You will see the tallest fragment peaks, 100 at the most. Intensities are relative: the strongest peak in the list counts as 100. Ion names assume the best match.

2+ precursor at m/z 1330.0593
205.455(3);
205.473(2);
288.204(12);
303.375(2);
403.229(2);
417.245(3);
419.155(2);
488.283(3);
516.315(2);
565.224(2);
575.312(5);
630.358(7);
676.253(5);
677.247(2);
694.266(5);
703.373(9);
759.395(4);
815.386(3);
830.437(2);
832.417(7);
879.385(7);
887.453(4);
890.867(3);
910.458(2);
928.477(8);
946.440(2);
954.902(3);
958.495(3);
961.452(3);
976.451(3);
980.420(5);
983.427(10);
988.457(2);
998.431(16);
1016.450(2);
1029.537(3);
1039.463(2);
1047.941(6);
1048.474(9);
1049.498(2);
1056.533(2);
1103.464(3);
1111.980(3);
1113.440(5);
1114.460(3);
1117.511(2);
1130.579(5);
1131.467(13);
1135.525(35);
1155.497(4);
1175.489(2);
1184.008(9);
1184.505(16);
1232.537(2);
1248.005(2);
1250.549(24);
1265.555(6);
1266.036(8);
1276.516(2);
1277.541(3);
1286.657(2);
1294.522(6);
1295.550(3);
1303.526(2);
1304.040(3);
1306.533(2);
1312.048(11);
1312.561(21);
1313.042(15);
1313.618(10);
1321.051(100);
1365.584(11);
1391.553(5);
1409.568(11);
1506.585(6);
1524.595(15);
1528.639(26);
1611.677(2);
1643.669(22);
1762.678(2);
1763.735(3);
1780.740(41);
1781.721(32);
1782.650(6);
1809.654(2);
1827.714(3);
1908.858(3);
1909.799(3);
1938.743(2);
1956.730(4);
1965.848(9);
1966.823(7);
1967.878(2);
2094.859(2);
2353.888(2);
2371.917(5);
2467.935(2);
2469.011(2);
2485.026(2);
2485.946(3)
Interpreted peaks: 288.204 [y2], 417.245 [y3], 488.283 [y4], 575.312 [y5], 703.373 [y6], 832.417 [y7], 961.452 [y8], 1048.474 [y9], 1135.525 [y10], 1250.549 [y11], 1365.584 [y12], 1528.639 [y13], 1643.669 [y14], 1780.740 [y15], 890.867 [y15²⁺], 1908.858 [y16], 954.902 [y16²⁺], 1965.848 [y17], 983.427 [y17²⁺], 2094.859 [y18], 1047.941 [y18²⁺], 1111.980 [y19²⁺], 1155.497 [y20²⁺], 1184.008 [y21²⁺], 1265.555 [y22²⁺], 565.224 [b5], 694.266 [b6], 879.385 [b8], 1016.450 [b9], 1131.467 [b10], 1294.522 [b11], 1409.568 [b12], 1524.595 [b13], 1827.714 [b16], 1956.730 [b17], 2371.917 [b21], 2485.026 [b22], 815.386 [y7-NH3], 1117.511 [y10-H2O], 1232.537 [y11-H2O], 1103.464 [y19-NH3²⁺], 1175.489 [y21-NH3²⁺], 419.155 [b4-H2O], 676.253 [b6-H2O], 677.247 [b6-NH3], 998.431 [b9-H2O], 1113.440 [b10-H2O], 1114.460 [b10-NH3], 1276.516 [b11-H2O], 1391.553 [b12-H2O], 1506.585 [b13-H2O], 1809.654 [b16-H2O], 1938.743 [b17-H2O], 2353.888 [b21-H2O], 2467.935 [b22-NH3], 1321.051 [precursor-H2O²⁺], 1184.505 [y21²⁺ M+1]
Interpretation: EYGSQEGKHDYDDSSEEQSAEIR 99%
Modified residues: none
Formula: C108H159N31O48
Calculated mass: 2658.0954 Da
Intensity explained: 71%
Bonds covered: 22 of 22
Species: Homo sapiens

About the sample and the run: The sample was taken from Homo sapiens. Sample details: material: anti-Flag immunoprecipitate from whole-cell lysate; extract: Flag affinity pull-down, SDS-PAGE gel bands. Protein digestion was performed with trypsin. How were the spectra acquired? On Q Exactive HF, using HCD.